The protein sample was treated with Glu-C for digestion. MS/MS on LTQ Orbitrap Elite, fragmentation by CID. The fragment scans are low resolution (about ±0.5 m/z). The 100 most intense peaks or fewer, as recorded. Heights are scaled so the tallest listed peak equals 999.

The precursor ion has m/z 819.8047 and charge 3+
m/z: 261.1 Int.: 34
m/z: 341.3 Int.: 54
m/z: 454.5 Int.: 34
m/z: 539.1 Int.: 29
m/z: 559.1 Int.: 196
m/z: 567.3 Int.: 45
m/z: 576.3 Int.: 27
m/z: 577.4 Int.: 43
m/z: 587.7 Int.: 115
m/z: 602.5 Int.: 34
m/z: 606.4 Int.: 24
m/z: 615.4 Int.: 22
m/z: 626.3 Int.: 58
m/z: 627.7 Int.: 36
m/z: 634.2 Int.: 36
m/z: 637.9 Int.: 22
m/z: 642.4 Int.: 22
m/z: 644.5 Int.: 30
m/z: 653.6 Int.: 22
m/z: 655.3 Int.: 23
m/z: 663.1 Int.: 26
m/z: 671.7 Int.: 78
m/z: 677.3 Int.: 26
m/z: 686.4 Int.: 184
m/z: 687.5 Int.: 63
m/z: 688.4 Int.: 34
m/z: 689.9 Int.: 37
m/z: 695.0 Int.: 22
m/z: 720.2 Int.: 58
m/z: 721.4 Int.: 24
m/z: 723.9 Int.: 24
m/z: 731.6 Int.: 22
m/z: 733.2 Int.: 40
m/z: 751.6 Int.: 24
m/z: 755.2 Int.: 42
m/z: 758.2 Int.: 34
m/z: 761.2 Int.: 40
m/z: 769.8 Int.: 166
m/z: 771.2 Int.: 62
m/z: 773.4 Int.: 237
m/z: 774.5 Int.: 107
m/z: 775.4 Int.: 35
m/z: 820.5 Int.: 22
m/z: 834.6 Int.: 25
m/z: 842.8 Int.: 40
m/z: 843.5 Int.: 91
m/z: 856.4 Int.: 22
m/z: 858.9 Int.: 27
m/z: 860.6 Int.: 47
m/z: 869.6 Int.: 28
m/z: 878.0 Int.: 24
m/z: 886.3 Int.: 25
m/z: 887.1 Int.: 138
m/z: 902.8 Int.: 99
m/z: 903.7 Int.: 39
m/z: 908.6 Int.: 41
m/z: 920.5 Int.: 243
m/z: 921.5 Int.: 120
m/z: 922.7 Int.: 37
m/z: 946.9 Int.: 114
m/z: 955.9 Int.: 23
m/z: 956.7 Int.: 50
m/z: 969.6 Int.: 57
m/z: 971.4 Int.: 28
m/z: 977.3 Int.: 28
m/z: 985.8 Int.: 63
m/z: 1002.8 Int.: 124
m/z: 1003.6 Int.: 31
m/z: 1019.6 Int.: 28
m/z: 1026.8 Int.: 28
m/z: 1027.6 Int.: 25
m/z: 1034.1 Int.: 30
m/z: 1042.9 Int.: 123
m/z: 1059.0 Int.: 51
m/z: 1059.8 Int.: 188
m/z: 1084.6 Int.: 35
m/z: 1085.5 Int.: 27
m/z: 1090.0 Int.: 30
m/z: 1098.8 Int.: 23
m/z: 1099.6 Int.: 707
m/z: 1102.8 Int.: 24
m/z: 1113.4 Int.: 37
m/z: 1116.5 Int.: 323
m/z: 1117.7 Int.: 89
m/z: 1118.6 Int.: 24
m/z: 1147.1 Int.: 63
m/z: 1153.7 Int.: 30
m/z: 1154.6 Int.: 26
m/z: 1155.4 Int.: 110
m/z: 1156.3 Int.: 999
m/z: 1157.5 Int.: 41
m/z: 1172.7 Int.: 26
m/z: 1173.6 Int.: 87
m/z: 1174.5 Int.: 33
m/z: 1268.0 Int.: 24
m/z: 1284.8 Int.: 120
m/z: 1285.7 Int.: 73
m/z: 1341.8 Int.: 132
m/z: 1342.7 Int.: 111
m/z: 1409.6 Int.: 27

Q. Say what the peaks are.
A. 261.1 y2, 341.3 b3, 559.1 y10^2+, 567.3 b5, 587.7 y11^2+, 686.4 y6, 769.8 b15^2+, 773.4 y7, 774.5 y7 isotope, 869.6 b8, 902.8 y17^2+, 920.5 y8, 921.5 y8 isotope, 1002.8 y19^2+, 1019.6 y9, 1042.9 b20^2+, 1084.6 b10, 1085.5 b10 isotope, 1099.6 b21^2+ or y10-NH3, 1116.5 y10, 1153.7 b11-H2O, 1155.4 b22^2+, 1173.6 y11, 1174.5 y11 isotope, 1284.8 b12, 1285.7 b12 isotope, 1341.8 b13, 1342.7 b13 isotope

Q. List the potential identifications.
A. NLILLSSQSKSLGPVFSPKSLLE, 99%

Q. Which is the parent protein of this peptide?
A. Dolichyl-diphosphooligosaccharide--protein glycosyltransferase subunit wbp1 (wbp1, O59866), residues 71 to 93.

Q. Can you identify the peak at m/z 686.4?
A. m/z 686.4 = y6; the last 6 residues (PKSLLE), charge 1+.

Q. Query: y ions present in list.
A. y2, y6, y7, y8, y9, y10, y11, y17 and y19.

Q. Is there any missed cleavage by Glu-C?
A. Missed cleavages: none.